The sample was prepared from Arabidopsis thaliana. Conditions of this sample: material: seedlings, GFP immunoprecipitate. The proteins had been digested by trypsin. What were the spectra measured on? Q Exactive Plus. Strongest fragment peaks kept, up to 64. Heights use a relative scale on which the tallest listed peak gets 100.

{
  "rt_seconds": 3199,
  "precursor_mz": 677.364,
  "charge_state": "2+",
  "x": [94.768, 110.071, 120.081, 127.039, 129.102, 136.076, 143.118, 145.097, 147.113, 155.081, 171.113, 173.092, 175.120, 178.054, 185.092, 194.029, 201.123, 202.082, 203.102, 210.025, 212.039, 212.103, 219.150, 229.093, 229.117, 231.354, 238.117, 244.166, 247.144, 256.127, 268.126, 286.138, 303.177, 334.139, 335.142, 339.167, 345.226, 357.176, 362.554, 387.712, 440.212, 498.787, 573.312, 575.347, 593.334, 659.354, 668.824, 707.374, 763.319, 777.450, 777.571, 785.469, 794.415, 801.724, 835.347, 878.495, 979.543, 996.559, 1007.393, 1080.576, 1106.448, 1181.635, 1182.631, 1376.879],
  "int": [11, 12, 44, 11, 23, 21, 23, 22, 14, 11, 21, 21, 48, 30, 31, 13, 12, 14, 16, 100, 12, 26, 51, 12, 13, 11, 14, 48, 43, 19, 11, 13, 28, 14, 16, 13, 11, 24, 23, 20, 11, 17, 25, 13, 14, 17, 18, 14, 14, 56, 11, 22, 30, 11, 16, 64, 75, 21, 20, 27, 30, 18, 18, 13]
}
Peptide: ATTTTTTTTSVLR, probability 99%
Calculated mass: 1352.7147 Da | Matched intensity: 28% | Bonds covered: 7 of 12 | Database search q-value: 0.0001 | Stretches of unproven order: A1-T2, T9-L12
Fragment matches:
  175.120 y1
  575.347 y5
  777.450 y7
  878.495 y8
  979.543 y9
  1080.576 y10
  1181.635 y11
  173.092 b2
  155.081 b2-H2O
  256.127 b3-H2O
  357.176 b4-H2O
  145.097 a2
  1182.631 y11 M+1